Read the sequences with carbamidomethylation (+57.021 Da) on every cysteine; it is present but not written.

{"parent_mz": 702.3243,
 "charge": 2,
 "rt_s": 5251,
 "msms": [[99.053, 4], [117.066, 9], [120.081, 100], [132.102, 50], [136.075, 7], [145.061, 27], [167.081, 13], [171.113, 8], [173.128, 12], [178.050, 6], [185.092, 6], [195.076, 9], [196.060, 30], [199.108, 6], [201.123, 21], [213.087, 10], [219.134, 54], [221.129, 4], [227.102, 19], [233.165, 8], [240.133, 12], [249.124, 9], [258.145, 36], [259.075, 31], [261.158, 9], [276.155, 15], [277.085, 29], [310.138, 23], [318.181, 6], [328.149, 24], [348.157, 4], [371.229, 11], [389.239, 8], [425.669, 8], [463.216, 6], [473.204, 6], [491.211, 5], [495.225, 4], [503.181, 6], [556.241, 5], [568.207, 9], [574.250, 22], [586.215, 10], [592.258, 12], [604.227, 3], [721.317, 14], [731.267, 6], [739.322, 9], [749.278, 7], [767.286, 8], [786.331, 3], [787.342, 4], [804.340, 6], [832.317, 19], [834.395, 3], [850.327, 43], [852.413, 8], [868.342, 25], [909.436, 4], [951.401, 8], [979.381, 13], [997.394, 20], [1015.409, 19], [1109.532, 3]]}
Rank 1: EM[+15.9949]PETYTFLGSL
ID confidence: 99%
Mods: oxidation on M2 | Theoretical neutral mass: 1402.6326 Da | Error: +1.0 ppm | Cleavages seen: 9 of 11 | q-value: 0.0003 | From protein: NmrA-like domain-containing protein (SMACR_05656, A0A8S8ZG92) | Position in protein: 246-257 | Order taken from the database: E1-M2, P3-E4
Ions assigned: 117.066 = GS-CO internal, 120.081 = immonium F, 132.102 = y1, 136.075 = immonium Y, 145.061 = GS internal, 171.113 = LG internal, 199.108 = PE-CO internal, 201.123 = y2-H2O, 213.087 = b2-CH4SO, 219.134 = y2, 221.129 = TF-CO internal, 227.102 = PE internal, 233.165 = FL-CO internal, 249.124 = TF internal, 258.145 = y3-H2O, 259.075 = b2-H2O, 261.158 = FL internal, 276.155 = y3, 277.085 = b2, 310.138 = b3-CH4SO, 318.181 = FLG internal, 328.149 = PET internal, 371.229 = y4-H2O, 389.239 = y4, 491.211 = PETY internal, 503.181 = b4, 586.215 = b5-H2O, 592.258 = PETYT internal, 604.227 = b5, 749.278 = b6-H2O, 767.286 = b6, 804.340 = b7-CH4SO, 850.327 = b7-H2O, 868.342 = b7, 997.394 = b8-H2O, 1015.409 = b8

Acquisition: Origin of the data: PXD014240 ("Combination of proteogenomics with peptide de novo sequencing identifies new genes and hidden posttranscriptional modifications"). Sample origin: Sordaria macrospora. Experimental condition: strain: R19027 (wild type); genotype: wild type; genome: PRJNA391581; material: mycelium; time: 7 days; medium: BMM liquid medium; method: trypsin digestion, pH 8. Proteins were subjected to digestion with trypsin.